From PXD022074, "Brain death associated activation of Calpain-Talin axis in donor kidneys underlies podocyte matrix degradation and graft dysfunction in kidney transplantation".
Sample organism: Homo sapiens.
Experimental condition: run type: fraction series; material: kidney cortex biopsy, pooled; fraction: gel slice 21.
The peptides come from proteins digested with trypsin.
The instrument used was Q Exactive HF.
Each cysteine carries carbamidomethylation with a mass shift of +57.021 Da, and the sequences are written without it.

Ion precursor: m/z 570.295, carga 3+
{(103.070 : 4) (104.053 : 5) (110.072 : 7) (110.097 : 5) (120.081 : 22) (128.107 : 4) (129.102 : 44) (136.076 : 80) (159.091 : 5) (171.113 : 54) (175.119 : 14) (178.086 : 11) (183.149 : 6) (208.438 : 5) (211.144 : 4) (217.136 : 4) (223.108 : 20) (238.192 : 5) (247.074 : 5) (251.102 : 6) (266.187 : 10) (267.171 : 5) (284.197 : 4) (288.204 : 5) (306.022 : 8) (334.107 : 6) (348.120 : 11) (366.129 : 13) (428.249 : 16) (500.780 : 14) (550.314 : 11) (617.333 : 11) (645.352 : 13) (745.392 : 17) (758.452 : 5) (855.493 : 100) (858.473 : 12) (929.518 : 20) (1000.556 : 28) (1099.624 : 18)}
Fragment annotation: 104.05: Imm-M, 136.08: Imm-Y, 171.11: VA internal, 175.12: y1, 223.11: a2, 247.07: DM internal, 251.10: b2, 284.20: IVA internal, 334.11: SDM internal, 348.12: b3-H2O, 366.13: b3, 500.78: y9 2+, 550.31: y10 2+, 617.33: y5, 745.39: y6, 858.47: y7, 929.52: y8, 1000.56: y9, 1099.62: y10
Putative peptide: YSDMIVAAIQAEKNR
Est. probability: 99%
Other contenders: nothing close
Intensity explained: 55%
Bond coverage: 9 of 14
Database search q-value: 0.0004
Order not shown by the fragments: Y1-S2, M4-I5, A11-N14